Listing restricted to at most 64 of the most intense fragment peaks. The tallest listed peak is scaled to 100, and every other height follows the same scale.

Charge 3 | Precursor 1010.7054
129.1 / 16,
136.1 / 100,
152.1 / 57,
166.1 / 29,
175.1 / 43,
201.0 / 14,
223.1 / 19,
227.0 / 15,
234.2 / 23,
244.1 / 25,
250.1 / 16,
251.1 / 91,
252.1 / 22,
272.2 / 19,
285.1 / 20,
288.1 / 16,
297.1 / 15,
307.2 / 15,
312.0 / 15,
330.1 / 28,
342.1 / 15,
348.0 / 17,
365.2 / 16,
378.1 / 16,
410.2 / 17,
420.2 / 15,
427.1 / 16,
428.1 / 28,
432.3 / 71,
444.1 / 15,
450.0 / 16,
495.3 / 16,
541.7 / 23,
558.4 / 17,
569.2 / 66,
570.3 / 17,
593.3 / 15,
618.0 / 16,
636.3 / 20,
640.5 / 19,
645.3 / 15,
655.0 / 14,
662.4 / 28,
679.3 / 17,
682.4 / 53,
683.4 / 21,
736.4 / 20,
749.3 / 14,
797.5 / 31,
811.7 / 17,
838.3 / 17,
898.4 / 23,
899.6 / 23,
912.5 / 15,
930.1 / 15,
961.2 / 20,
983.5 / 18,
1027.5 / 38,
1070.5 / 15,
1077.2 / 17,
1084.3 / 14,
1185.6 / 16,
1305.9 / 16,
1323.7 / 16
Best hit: unassigned

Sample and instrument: This sample is of Mus musculus origin. These spectra were measured on Orbitrap Fusion Lumos. Fragment tolerance: 0.5 m/z.